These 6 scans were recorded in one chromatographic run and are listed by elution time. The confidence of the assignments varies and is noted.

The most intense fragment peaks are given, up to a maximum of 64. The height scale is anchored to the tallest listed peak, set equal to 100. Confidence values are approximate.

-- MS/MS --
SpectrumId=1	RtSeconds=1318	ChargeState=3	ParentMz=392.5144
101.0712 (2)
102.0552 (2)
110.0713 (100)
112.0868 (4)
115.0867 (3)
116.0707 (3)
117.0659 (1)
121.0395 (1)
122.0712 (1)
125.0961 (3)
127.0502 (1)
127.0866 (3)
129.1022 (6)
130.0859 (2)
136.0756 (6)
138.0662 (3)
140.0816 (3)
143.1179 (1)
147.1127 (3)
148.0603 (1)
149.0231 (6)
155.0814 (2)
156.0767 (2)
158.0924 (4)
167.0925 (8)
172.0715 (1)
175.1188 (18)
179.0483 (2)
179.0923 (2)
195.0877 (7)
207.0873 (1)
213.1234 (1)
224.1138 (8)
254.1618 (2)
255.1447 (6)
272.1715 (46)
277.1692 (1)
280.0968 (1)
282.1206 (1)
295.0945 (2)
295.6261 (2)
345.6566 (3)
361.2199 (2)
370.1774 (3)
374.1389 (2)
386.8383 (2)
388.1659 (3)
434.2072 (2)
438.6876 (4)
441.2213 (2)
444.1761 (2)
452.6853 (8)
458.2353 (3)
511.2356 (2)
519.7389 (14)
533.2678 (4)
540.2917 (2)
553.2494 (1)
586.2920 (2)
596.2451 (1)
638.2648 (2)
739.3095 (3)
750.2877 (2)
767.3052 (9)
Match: HGNSH[Carbamidomethyl]QGEPR
Conf.: moderate
Peak identities:
101.0712,Imm-Q
102.0552,Imm-E
110.0713,Imm-H
112.0868,Imm-R-NH3
158.0924,y1-NH3
167.0925,a2
172.0715,internal GN
175.1188,y1
195.0877,b2
254.1618,y2-H2O
255.1447,y2-NH3
272.1715,y2
282.1206,internal SH[Carbamidomethyl]
295.6261,b5(2+)
386.8383,prec-NH3(3+)
388.1659,b7(2+)
434.2072,y7(2+)
444.1761,b8-NH3(2+)
452.6853,b8(2+)
458.2353,y4
519.7389,y9(2+)
586.2920,y5

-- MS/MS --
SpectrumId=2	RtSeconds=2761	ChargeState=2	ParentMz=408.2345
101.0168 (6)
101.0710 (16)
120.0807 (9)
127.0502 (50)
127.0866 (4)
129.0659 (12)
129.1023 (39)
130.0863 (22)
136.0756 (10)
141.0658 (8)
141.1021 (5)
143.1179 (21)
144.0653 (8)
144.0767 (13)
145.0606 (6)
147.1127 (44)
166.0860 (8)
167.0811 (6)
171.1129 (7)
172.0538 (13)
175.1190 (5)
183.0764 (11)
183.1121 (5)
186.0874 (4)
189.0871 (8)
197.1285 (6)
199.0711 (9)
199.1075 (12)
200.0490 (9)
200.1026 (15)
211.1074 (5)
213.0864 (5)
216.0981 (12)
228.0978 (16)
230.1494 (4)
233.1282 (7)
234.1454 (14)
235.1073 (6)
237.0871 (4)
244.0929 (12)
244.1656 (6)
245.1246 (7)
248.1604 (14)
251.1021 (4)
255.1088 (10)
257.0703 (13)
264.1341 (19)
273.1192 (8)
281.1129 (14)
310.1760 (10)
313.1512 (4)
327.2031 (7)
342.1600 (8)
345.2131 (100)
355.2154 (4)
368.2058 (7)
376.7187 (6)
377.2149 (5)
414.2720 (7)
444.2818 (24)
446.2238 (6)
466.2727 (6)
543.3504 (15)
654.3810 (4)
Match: [Carbamidomethyl]-NTVVPTK
Conf.: moderate
Peak identities:
129.1023,y1-H2O
130.0863,y1-NH3
144.0767,a1
147.1127,y1
230.1494,y2-H2O
245.1246,a2
248.1604,y2
255.1088,b2-H2O
273.1192,b2
327.2031,y3-H2O
345.2131,y3
444.2818,y4
543.3504,y5

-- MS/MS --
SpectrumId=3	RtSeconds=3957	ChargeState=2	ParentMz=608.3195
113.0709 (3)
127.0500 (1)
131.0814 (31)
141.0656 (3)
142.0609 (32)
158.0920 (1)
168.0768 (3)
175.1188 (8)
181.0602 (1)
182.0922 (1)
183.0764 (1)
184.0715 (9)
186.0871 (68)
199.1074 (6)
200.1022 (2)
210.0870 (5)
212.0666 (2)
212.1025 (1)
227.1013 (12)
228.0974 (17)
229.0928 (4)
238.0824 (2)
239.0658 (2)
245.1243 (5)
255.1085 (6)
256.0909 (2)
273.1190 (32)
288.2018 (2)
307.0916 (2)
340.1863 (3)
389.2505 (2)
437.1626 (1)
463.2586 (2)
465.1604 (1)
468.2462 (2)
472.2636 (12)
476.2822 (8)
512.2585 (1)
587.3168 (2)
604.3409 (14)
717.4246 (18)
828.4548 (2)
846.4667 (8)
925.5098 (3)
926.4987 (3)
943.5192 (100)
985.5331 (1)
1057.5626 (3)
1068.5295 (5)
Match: [Carbamidomethyl]-TNPEIQSTLR
Conf.: moderate
Peak identities:
131.0814,a1
158.0920,y1-NH3
175.1188,y1
199.1074,internal PE-CO
212.1025,internal NP
227.1013,internal PE
245.1243,a2
255.1085,b2-H2O
256.0909,b2-NH3
273.1190,b2
288.2018,y2
340.1863,internal PEI
389.2505,y3
463.2586,y8-H2O(2+)
468.2462,internal PEIQ
472.2636,y8(2+)
476.2822,y4
587.3168,y5-NH3
604.3409,y5
717.4246,y6
828.4548,y7-H2O
846.4667,y7
925.5098,y8-H2O
926.4987,y8-NH3
943.5192,y8
1057.5626,y9

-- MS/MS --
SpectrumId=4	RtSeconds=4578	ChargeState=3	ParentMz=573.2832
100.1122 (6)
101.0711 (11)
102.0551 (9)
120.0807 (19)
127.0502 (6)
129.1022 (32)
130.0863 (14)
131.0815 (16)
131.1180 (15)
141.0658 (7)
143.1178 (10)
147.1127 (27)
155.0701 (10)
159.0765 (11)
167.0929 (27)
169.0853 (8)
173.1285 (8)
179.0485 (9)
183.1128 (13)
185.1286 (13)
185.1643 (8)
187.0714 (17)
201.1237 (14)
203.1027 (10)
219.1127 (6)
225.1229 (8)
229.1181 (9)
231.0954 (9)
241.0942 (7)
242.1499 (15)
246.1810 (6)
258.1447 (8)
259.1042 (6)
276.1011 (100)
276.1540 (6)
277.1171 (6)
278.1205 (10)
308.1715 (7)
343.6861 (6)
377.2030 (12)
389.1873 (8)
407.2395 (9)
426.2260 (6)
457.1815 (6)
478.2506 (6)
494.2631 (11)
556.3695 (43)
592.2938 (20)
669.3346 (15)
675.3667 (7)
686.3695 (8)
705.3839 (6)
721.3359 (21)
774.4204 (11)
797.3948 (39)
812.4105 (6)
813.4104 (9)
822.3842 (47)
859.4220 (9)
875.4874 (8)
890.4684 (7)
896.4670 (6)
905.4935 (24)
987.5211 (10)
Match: [Carbamidomethyl]-VLHFDQVTENTTEK
Conf.: low
Lower-ranked matches: VLH[Carbamidomethyl]FDQVTENTTEK - very low
The site of the modification is ambiguous.
Peak identities (top candidate):
101.0711,Imm-Q
102.0551,Imm-E
120.0807,Imm-F
129.1022,a1
130.0863,y1-NH3
147.1127,y1
258.1447,y2-H2O
276.1540,y2
377.2030,y3
407.2395,b3
478.2506,y4
592.2938,y5
669.3346,b5
721.3359,y6
797.3948,b6
822.3842,y7
859.4220,prec(2+)
896.4670,b7

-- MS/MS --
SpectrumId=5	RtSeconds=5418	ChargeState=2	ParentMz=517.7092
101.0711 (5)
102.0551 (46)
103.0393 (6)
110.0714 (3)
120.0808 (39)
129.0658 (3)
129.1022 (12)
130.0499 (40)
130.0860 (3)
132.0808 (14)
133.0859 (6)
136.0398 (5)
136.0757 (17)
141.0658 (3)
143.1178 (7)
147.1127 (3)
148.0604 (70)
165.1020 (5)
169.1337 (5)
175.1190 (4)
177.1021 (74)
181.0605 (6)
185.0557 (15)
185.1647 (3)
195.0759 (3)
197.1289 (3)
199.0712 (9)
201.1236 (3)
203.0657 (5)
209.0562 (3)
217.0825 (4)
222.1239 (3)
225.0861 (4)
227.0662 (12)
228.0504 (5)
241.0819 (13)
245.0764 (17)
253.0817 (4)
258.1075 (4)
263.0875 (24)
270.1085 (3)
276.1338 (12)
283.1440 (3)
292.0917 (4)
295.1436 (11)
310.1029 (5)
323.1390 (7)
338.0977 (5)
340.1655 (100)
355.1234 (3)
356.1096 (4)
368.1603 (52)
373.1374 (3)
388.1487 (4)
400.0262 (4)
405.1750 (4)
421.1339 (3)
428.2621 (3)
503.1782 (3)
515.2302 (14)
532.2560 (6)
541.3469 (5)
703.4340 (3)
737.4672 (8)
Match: unknown

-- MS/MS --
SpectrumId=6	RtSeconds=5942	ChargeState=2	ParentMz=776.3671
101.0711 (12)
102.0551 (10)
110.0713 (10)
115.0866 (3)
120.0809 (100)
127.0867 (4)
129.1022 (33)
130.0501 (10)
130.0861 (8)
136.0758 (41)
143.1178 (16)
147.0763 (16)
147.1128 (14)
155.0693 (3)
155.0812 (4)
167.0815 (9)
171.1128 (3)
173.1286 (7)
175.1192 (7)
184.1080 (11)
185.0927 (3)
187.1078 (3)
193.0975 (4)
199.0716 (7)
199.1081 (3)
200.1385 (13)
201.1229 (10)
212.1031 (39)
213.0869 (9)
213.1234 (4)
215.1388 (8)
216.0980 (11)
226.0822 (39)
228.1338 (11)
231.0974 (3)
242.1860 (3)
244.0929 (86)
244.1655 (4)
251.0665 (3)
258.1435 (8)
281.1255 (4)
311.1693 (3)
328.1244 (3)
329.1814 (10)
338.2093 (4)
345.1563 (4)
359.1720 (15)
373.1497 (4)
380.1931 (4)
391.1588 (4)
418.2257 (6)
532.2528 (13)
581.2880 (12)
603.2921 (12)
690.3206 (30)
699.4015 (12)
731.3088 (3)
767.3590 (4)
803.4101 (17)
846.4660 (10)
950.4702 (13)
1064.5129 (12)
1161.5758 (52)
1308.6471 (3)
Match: ENFPNFLSAC[Carbamidomethyl]D[Dehydrated]KK
Conf.: high
Mods: carbamidomethylation on C10 and dehydration on D11 | Molecular formula: C69H102N18O21S | Monoisotopic mass: 1550.7188 Da
Peak identities:
102.0551,a1
120.0809,Imm-F
129.1022,y1-H2O
130.0861,y1-NH3
147.1128,y1
173.1286,internal LS-CO
184.1080,internal PN-CO
201.1229,internal LS
212.1031,internal PN
216.0980,a2
226.0822,b2-H2O
244.0929,b2
359.1720,internal NFP
373.1497,b3-H2O
391.1588,b3
532.2528,y4
581.2880,y10(2+)
603.2921,y5
690.3206,y6
731.3088,b6-H2O
767.3590,prec-H2O(2+)
803.4101,y7
950.4702,y8
1064.5129,y9
1161.5758,y10
1308.6471,y11

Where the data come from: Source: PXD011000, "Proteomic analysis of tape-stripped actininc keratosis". Sample origin: Homo sapiens. Tape-stripped stratum corneum; RapiGest extraction with sonication and heating, TCEP reduction, iodoacetamide alkylation, trypsin digestion, Oasis HLB desalting; label-free LC-MS/MS on Q Exactive. Conditions of this sample: material: skin stratum corneum (tape strip); clinical group: actinic keratosis lesion. Proteins were proteolysed with trypsin. Data were collected with HCD fragmentation on Q Exactive.